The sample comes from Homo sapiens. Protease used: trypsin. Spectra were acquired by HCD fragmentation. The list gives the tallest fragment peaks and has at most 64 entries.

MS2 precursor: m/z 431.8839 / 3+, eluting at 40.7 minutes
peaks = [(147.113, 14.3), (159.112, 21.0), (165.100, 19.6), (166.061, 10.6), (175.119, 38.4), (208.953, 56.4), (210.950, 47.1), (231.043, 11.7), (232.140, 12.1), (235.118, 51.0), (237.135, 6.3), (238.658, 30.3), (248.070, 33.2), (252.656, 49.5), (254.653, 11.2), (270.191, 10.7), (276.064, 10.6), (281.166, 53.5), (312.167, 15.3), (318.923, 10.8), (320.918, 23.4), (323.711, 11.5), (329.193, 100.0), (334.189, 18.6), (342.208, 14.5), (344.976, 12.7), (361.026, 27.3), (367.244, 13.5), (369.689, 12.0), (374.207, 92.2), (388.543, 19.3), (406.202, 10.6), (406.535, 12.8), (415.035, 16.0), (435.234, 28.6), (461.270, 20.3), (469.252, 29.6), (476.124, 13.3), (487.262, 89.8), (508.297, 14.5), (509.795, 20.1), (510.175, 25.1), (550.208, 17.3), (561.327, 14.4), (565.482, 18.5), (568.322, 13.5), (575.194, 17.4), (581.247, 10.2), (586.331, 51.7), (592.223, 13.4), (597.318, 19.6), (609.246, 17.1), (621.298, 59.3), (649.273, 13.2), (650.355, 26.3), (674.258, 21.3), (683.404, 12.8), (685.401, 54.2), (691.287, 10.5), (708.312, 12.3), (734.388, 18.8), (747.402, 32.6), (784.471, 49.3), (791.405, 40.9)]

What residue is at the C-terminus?
That is arginine (R).

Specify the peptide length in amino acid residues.
A total of 12 residues.

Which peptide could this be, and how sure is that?
N[Deamidated]C[Carbamidomethyl]PHVVVGTPGR
How sure: high, 99%

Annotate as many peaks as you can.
{"y1": 175.119, "y2": 232.140, "y3": 329.193, "y3 2+": 165.100, "y5": 487.262, "y6": 586.331, "y7": 685.401, "y8": 784.471, "y9 2+": 461.270, "y10 2+": 509.795, "b2": 276.064, "b4": 510.175, "b5": 609.246, "b6": 708.312, "y3-NH3": 312.167, "y5-H2O": 469.252, "y6-H2O": 568.322, "b5-NH3": 592.223, "b6-NH3": 691.287, "a2": 248.070, "a5": 581.247, "internal PHV": 334.189}

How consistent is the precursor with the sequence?
Calculation gives m/z 431.8838, hence an error of +0.2 ppm.

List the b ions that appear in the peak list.
b2, b4, b5 and b6.